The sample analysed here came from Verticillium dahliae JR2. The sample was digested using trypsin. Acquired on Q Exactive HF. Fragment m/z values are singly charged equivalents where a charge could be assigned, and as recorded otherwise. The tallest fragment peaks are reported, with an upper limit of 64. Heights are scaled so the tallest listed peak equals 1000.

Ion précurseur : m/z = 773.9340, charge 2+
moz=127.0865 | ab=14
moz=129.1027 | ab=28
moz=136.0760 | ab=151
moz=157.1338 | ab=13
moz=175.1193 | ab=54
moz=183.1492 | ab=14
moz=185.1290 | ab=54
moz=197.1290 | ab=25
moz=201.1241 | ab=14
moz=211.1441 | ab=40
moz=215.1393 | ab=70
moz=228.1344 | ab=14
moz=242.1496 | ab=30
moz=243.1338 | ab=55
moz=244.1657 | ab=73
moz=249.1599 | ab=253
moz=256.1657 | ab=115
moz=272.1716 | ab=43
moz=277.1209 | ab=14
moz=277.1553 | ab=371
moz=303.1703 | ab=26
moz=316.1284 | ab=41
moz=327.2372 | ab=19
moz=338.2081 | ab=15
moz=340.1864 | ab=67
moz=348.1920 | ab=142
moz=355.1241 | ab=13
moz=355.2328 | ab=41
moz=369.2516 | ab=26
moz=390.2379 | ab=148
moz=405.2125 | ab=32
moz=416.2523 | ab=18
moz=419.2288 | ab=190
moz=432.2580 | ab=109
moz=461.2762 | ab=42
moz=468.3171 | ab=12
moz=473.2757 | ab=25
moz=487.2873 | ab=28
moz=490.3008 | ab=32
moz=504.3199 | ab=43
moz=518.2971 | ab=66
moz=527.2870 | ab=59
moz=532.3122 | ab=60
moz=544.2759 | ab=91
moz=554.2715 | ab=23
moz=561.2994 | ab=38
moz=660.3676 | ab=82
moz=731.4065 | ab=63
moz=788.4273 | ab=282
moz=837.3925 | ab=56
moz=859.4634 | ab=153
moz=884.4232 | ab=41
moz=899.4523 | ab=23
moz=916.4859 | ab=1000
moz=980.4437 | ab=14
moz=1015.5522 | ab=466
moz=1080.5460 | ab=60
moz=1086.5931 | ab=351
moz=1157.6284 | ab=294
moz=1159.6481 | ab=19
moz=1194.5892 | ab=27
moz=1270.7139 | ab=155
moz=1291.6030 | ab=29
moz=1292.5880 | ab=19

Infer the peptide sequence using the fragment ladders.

Precursor: m/z 773.9340; charge: 2+; neutral mass: 1545.853 Da.

y series, read from the C-terminus, starting from water plus a proton (19.018):
y1 175.1193: +156.1015 = R
y(n) 432.2580: +257.1387 = a gap consistent with E + K, or R + T
y(n) 561.2994: +129.0414 = E
y(n) 660.3676: +99.0682 = V
y(n) 731.4065: +71.0389 = A
y(n) 788.4273: +57.0208 = G
y(n) 859.4634: +71.0361 = A
y(n) 916.4859: +57.0225 = G
y(n) 1015.5522: +99.0663 = V
y(n) 1086.5931: +71.0409 = A
y(n) 1157.6284: +71.0353 = A
y(n) 1270.7139: +113.0855 = L/I
Gap from the last y ion to MH+: 276.15 = a gap consistent with L/I + Y

We read the b series from the N-terminus, starting from a proton (1.007):
b2 277.1553: +276.1480 = a gap consistent with L/I + Y
b3 390.2379: +113.0826 = L/I
b4 461.2762: +71.0383 = A
b5 532.3122: +71.0360 = A

Sequence with mass gaps: [276.1480]LAAVGAGAVE[257.1387]R. L is written for L/I.

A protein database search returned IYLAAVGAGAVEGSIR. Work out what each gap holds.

IY accounts for the 276.1480 gap (calc. 276.147).
GSI accounts for the 257.1387 gap (calc. 257.138).
Whole peptide: calculated 1545.851 Da, measured 1545.853.

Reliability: almost certain, 99%
Explained peaks: y1 at 175.1193, y4 at 432.2580, y5 at 561.2994, y6 at 660.3676, y7 at 731.4065, y8 at 788.4273, y9 at 859.4634, y10 at 916.4859, y11 at 1015.5522, y12 at 1086.5931, y13 at 1157.6284, y14 at 1270.7139, b2 at 277.1553, b3 at 390.2379, b4 at 461.2762, b5 at 532.3122, y5-NH3 at 544.2759, y10-NH3 at 899.4523, a2 at 249.1599, a5 at 504.3199, internal LA-CO at 157.1338, internal LA at 185.1290, internal SI at 201.1241, internal AVG at 228.1344, internal AAV at 242.1496, internal LAA at 256.1657, internal YLA at 348.1920, internal LAAV at 355.2328, internal YLAA at 419.2288, Imm-Y at 136.0760